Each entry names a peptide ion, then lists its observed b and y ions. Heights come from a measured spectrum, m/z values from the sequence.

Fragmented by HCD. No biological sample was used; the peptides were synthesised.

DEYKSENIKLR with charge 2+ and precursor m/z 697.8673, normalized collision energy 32
175.1190 / 11 (y1)
245.0768 / 25 (b2)
288.2030 / 7 (y2)
408.1401 / 3 (b3)
416.2980 / 8 (y3)
430.2534 / 3 (y7^2+)
494.3009 / 23 (y8^2+)
529.3820 / 4 (y4)
536.2351 / 1 (b4)
575.8326 / 31 (y9^2+)
623.2672 / 3 (b5)
640.3539 / 7 (y10^2+)
643.4250 / 12 (y5)
772.4676 / 16 (y6)
859.4996 / 100 (y7)
979.4367 / 1 (b8)
987.5945 / 26 (y8)
1150.6578 / 8 (y9)
1220.6157 / 1 (b10)

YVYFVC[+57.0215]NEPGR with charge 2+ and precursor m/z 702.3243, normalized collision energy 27
175.1190 / 2 (y1)
232.1404 / 2 (y2)
263.1390 / 58 (b2)
329.1932 / 34 (y3)
366.6583 / 2 (y6^2+)
416.1925 / 8 (y7^2+)
426.2024 / 28 (b3)
458.2358 / 7 (y4)
489.7267 / 6 (y8^2+)
571.2584 / 27 (y9^2+)
572.2787 / 16 (y5)
573.2708 / 12 (b4)
620.7926 / 2 (y10^2+)
672.3392 / 2 (b5)
732.3093 / 77 (y6)
831.3777 / 74 (y7)
832.3698 / 11 (b6)
978.4462 / 68 (y8)
1075.4553 / 2 (b8)
1141.5095 / 100 (y9)
1240.5779 / 4 (y10)

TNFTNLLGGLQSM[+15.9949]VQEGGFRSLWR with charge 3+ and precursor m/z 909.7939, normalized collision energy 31
175.1190 / 26 (y1)
216.0979 / 91 (b2)
363.1663 / 36 (b3)
464.2140 / 6 (b4)
489.7670 / 6 (y8^2+)
578.2569 / 7 (b5)
691.3409 / 17 (b6)
784.8856 / 6 (y13^2+)
848.9149 / 9 (y14^2+)
905.4568 / 7 (y15^2+)
933.9676 / 17 (y16^2+)
962.4783 / 100 (y17^2+)
978.5268 / 16 (y8)
1019.0204 / 65 (y18^2+)
1075.5624 / 14 (y19^2+)
1132.5839 / 29 (y20^2+)
1183.1077 / 17 (y21^2+)
1184.0917 / 23 (b22^2+)
1235.6279 / 4 (y10)
1256.6420 / 10 (y22^2+)

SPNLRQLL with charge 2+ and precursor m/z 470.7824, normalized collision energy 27
132.1019 / 18 (y1)
185.0921 / 24 (b2)
245.1860 / 10 (y2)
299.1350 / 6 (b3)
348.6930 / 30 (b6^2+)
373.2445 / 2 (y3)
378.7400 / 3 (y6^2+)
405.2350 / 33 (b7^2+)
412.2191 / 5 (b4)
427.2664 / 100 (y7^2+)
529.3456 / 28 (y4)
568.3202 / 9 (b5)
642.4297 / 27 (y5)
696.3787 / 29 (b6)
756.4727 / 71 (y6)
809.4628 / 23 (b7)
853.5254 / 6 (y7)

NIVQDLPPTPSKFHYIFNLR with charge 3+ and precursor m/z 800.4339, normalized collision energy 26
228.1343 / 22 (b2)
327.2027 / 15 (b3)
455.2613 / 2 (b4)
570.2882 / 8 (b5)
683.3723 / 7 (b6)
711.3881 / 5 (y11^2+)
810.4383 / 5 (y13^2+)
825.4617 / 2 (y6)
858.9647 / 100 (y14^2+)
915.5067 / 14 (y15^2+)
973.0201 / 17 (y16^2+)
1037.0494 / 22 (y17^2+)
1086.5836 / 23 (y18^2+)

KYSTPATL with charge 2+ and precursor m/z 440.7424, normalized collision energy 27
132.1019 / 97 (y1)
233.1496 / 88 (y2)
289.1526 / 14 (b5^2+)
292.1656 / 6 (b2)
304.1867 / 2 (y3)
324.6712 / 3 (b6^2+)
375.1951 / 13 (b7^2+)
379.1976 / 4 (b3)
401.2395 / 14 (y4)
480.2453 / 39 (b4)
502.2871 / 1 (y5)
577.2980 / 4 (b5)
648.3351 / 100 (b6)
749.3828 / 60 (b7)